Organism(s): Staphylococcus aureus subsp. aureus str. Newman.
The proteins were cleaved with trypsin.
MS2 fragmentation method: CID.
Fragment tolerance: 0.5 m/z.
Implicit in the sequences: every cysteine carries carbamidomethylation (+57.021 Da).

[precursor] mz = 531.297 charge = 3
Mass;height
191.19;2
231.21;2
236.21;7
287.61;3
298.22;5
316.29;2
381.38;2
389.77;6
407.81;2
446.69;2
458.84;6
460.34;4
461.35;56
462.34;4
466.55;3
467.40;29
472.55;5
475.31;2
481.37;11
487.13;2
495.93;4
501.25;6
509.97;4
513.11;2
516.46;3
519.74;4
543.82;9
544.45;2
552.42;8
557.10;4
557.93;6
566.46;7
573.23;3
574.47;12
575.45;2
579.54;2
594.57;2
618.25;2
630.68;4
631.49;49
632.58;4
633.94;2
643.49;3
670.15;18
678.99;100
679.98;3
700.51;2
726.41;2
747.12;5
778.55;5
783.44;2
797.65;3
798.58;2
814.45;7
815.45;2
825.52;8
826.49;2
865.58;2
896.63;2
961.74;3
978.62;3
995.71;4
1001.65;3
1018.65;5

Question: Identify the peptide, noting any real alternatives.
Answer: VK[+8.0142]PFYGNFGIYLR[+10.0083] 0.99

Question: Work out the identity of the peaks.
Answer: b2 at 236.21; y2 at 298.22; y6++ at 389.77; y3 at 461.35; y8++ at 475.31; b8++ at 481.37; b9++ at 509.97; b10++ at 566.46; y4 at 574.47; y4 13C at 575.45; y5 at 631.49; y5 13C at 632.58; b5 at 643.49; y11-H2O++ at 670.15; y11++ at 678.99; b6 at 700.51; y12++ at 747.12; y6 at 778.55; b7 at 814.45; b7 13C at 815.45; b9 at 1018.65

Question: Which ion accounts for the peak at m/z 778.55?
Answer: That's y6 at m/z 778.55, in other words the last 6 residues (FGIYLR), charge 1+.

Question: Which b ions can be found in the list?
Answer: b2, b5, b6, b7, b8, b9 and b10.

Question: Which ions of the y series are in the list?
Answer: y2, y3, y4, y5, y6, y8, y11 and y12.